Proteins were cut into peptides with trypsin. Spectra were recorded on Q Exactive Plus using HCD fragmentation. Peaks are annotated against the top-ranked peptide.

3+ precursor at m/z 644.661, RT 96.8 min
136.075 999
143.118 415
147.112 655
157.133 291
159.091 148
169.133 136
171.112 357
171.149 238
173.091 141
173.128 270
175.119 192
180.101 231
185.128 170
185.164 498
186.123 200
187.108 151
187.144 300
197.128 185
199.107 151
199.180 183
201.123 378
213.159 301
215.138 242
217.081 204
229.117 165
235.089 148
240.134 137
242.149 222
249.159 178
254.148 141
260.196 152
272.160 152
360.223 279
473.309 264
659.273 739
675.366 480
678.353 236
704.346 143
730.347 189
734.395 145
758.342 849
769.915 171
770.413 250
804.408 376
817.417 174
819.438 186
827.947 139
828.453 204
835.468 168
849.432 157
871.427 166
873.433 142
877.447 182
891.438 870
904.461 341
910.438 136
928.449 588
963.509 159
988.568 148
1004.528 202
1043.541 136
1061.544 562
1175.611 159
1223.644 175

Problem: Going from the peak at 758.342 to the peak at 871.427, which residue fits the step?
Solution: Gap: 113.085 | Match: leucine or isoleucine (L/I) | Residue mass: 113.084

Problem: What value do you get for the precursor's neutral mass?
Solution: With 1.00728 as the proton mass, (m/z − 1.00728) × 3 = 1930.961 Da.

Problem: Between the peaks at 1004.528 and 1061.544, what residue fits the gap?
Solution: The residue mass of glycine (G) is 57.021, which matches the gap of 57.016.

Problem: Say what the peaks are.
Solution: 147.112 (y1+ +K); 360.223 (y4+ +GGV); 473.309 (y5+ +L); 675.366 (y7+ +SD); 804.408 (y8+ +E); 891.438 (y9+ +S); 1004.528 (y10+ +L); 1061.544 (y11+ +G); 659.273 (b6+); 758.342 (b7+ +V); 871.427 (b8+ +L); 928.449 (b9+ +G); 873.433 (y9-H2O+); 1043.541 (y11-H2O+); 910.438 (b9-H2O+); 730.347 (a7+)

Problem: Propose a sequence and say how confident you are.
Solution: HGFSTEVLGLSESDLGGVK
Est. probability: 99%

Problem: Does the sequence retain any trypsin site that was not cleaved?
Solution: No, none.

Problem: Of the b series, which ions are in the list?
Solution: b6, b7, b8 and b9.

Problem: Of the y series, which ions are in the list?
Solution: y1, y4, y5, y7, y8, y9, y10 and y11.

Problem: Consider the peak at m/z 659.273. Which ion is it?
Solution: m/z 659.273 is b6+: the first 6 residues (HGFSTE), charge 1+.